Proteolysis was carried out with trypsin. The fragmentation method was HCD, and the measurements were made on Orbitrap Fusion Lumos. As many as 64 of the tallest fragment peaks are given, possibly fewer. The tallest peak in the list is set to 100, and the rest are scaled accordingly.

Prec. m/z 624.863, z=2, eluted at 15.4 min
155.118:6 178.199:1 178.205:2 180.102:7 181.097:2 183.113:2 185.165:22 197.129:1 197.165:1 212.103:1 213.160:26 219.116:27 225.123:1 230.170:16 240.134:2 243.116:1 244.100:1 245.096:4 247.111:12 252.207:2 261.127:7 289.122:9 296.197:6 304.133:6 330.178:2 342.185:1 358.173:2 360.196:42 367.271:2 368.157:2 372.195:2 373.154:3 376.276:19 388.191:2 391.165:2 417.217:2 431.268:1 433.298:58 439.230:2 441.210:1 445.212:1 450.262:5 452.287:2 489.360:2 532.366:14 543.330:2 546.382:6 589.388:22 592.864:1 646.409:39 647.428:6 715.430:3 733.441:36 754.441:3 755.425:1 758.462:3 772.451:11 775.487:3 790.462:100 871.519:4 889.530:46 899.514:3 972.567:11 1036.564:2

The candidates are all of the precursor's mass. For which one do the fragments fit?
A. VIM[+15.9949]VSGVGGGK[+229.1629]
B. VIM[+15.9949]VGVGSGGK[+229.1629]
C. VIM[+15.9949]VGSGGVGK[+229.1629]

C

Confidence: near certain
Annotation:
185.17: a2
213.16: b2
219.12: M[+15.9949]V-CO internal
230.17: whole tag
247.11: M[+15.9949]V internal
261.13: IM[+15.9949] internal
296.20: b3-CH4SO
304.13: M[+15.9949]VG internal
342.19: b3-H2O
360.20: b3
376.28: y1
391.17: M[+15.9949]VGS internal
417.22: IM[+15.9949]VG internal
433.30: y2
452.29: b5-CH4SO
532.37: y3
589.39: y4
592.86: parent-CH4SO++
646.41: y5
715.43: y6-H2O
733.44: y6
772.45: y7-H2O
790.46: y7
871.52: y8-H2O
889.53: y8
972.57: y9-CH4SO
1036.56: y9